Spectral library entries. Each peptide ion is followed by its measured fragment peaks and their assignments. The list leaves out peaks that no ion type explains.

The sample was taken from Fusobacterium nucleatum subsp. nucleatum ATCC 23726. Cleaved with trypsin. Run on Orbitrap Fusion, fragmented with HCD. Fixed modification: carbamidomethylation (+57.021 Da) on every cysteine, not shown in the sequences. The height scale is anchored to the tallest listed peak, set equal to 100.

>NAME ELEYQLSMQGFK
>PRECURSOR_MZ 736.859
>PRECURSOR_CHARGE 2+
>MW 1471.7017
                   mz RelativeIntensity (%)                   ion
=================================================================
              129.102                    16                y1-H2O
              130.086                     9                y1-NH3
              136.076                    64                imm. Y
              147.113                    18                    y1
              186.087                     4           internal QG
              201.124                     4           internal LS
              215.139                   100                    a2
              219.080                     4           internal SM
              225.124                    32                b2-H2O
              242.150                     5           internal QL
              243.134                    36                    b2
              260.107                     8           internal MQ
              265.119                    14        internal EY-CO
              275.103                    17       internal EY-H2O
              292.130                    25           internal YQ
              293.114                     8           internal EY
              294.182                    13                    y2
              317.128                     4          internal MQG
              333.156                     6          internal QGF
              347.139                     4          internal SMQ
              351.203                    34                    y3
              354.167                    23                b3-H2O
              372.177                    13                    b3
              403.162                    14      internal EYQ-H2O
              405.215                     3          internal YQL
              421.173                     7          internal EYQ
              460.223                     3         internal QLSM
              460.737                     4              y8-H2O++
              461.251                    10                y4-H2O
              462.236                    20                y4-NH3
              479.262                    19                    y4
              517.235                     5                b4-H2O
              534.256                     5         internal LEYQ
              610.303                    22                    y5
              679.325                     3                y6-H2O
              680.309                     4                y6-NH3
              697.335                    63                    y6
              810.419                    56                    y7
              920.467                     8                y8-H2O
              921.453                    27                y8-NH3
              938.478                    17                    y8
             1101.540                    22                    y9
             1212.564                     3               y10-H2O
             1230.580                     9                   y10
Posterior probability: 0.99

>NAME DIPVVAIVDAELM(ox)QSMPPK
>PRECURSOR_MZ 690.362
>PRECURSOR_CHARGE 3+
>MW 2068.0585
                   mz RelativeIntensity (%)                   ion
=================================================================
              157.134                     2        internal AI-CO
              169.134                    22        internal PV-CO
              185.129                     3           internal AI
              197.129                    27           internal PV
              201.087                     3           internal AE
              201.124                    52                    a2
              215.103                     4           internal VD
              226.155                     5                y2-H2O
              229.119                     6                    b2
              244.166                    28                    y2
              261.127                     2       internal LM(ox)
              270.182                     2          internal VVA
              276.102                     4       internal M(ox)Q
              284.198                     5          internal VAI
              286.141                     2          internal VDA
              296.198                    22          internal PVV
              316.115                     4          internal DAE
              323.209                     5                y3-H2O
              326.172                     4                    b3
              328.188                     2          internal IVD
              341.219                   100                    y3
              345.124                     3  internal M(ox)QS-H2O
              363.134                     2      internal M(ox)QS
              367.235                    34         internal PVVA
              389.187                     3      internal LM(ox)Q
              399.225                     2         internal AIVD
              425.241                     2                    b4
              429.199                     2         internal DAEL
              472.260                     4                    y4
              480.319                    21        internal PVVAI
              524.309                     2                    b5
              559.292                     5                    y5
              579.387                     8       internal PVVAIV
              595.346                     5                    b6
              670.325                     3                y6-NH3
              687.350                     6                    y6
              770.387                     7              y7-CH4SO
              834.386                    10                    y7
              883.471                     5              y8-CH4SO
              947.469                     5                    y8
             1012.513                     2              y9-CH4SO
             1076.512                     2                    y9
             1198.575                     3             y11-CH4SO
             1262.575                     3                   y11
             1297.643                     4             y12-CH4SO
             1361.640                     2                   y12
Posterior probability: 0.99

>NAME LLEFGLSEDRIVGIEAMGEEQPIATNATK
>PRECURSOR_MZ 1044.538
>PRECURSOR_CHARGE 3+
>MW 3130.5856
                   mz RelativeIntensity (%)                   ion
=================================================================
              171.113                     7           internal GL
              183.149                     8        internal PI-CO
              187.072                     9           internal GE
              199.181                    45                    a2
              211.145                     5           internal PI
              227.176                    42                    b2
              243.134                     9           internal LE
              248.161                    11                    y2
              258.109                     8           internal EQ
              282.182                     7          internal PIA
              300.156                     7          internal GIE
              316.114                     5          internal GEE
              318.113                     7          internal MGE
              319.198                     8                    y3
              356.219                    18                    b3
              371.193                     5         internal GIEA
              408.235                     5                  y8++
              433.241                    17                    y4
              447.225                     5         internal LEFG
              532.314                     5                    a5
              534.289                    28                    y5
              560.309                     7                    b5
              568.310                     8       internal PIATNA
              587.317                     5                y6-H2O
              605.327                    47                    y6
              718.411                     7                    y7
              797.454                     6                y8-H2O
              798.442                     7                y8-NH3
              815.464                   100                    y8
              926.499                    17                y9-NH3
              943.523                     9                    y9
             1072.564                    15                   y10
             1160.598                    11                   b10
             1201.605                     9                   y11
             1245.683                     6                   a11
             1258.629                    30                   y12
             1273.682                     8                   b11
             1344.754                    10                   a12
             1372.745                    14                   b12
             1388.700                     6                 y26++
             1389.679                    10                   y13
             1429.769                    15                   b13
             1460.709                     5                   y14
             1514.861                     7                   a14
             1542.856                     7                   b14
             1671.898                    10                   b15
             1742.931                     5                   b16
Posterior probability: 0.99